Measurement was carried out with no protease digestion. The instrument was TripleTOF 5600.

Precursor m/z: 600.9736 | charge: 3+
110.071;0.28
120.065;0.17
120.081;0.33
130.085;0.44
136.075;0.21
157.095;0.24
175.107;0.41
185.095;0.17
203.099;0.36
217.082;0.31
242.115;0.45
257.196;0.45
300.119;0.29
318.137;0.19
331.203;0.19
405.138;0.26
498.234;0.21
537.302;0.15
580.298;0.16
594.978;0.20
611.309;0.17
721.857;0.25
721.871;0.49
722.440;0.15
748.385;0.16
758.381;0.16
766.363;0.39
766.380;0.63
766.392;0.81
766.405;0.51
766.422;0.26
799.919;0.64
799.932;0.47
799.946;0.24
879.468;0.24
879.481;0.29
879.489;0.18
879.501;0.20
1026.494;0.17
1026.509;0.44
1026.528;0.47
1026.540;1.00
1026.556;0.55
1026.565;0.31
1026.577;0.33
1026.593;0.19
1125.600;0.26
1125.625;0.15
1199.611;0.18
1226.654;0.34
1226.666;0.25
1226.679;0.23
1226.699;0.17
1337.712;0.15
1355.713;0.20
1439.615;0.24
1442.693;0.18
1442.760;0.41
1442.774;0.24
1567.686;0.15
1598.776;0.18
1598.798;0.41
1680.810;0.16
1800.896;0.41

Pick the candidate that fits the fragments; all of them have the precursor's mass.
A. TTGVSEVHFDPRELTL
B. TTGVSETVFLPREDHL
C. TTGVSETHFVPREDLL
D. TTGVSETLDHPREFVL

Answer: B
Number of matched b and y ions: 7 for A, 11 for B, 8 for C and 8 for D.

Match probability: 0.99
Peak identities: 110.071 imm H | 120.081 imm F | 175.107 a2 | 185.095 b2-H2O | 203.099 b2 | 242.115 b3-H2O | 498.234 internal PRED | 594.978 precursor-H2O+++ | 721.871 y12++ | 748.385 y6-H2O | 758.381 b14-NH3++ | 766.380 y6 | 799.919 y14++ | 879.468 y7 | 1026.540 y8 | 1125.600 y9 | 1226.654 y10 | 1337.712 y11-H2O | 1355.713 y11 | 1442.760 y12 | 1598.798 y14 | 1800.896 precursor